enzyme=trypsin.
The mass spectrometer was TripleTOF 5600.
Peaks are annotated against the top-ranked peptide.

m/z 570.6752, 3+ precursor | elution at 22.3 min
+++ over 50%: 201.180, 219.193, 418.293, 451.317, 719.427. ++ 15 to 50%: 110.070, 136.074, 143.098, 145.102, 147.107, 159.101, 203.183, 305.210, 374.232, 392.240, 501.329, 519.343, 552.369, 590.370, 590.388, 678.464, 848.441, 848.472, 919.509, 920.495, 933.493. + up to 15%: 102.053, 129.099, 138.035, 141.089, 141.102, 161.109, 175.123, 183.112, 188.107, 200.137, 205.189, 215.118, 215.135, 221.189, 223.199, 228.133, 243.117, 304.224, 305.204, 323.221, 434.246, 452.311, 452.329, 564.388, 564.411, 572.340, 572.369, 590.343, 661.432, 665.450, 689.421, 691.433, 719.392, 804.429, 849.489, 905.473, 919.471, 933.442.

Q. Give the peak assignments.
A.
451.317  y1
719.427  b4
418.293  b1
848.472  b5
501.329  b2-18
590.388  b3
919.509  b6
519.343  b2
661.432  y3-17
564.411  y2
691.433  a4
572.369  b3-18

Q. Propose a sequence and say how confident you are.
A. [+304.2054]-LTAEEAINLK[+304.2054] (0.99)

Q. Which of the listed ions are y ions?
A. y1 and y2.

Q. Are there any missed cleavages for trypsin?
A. It has none.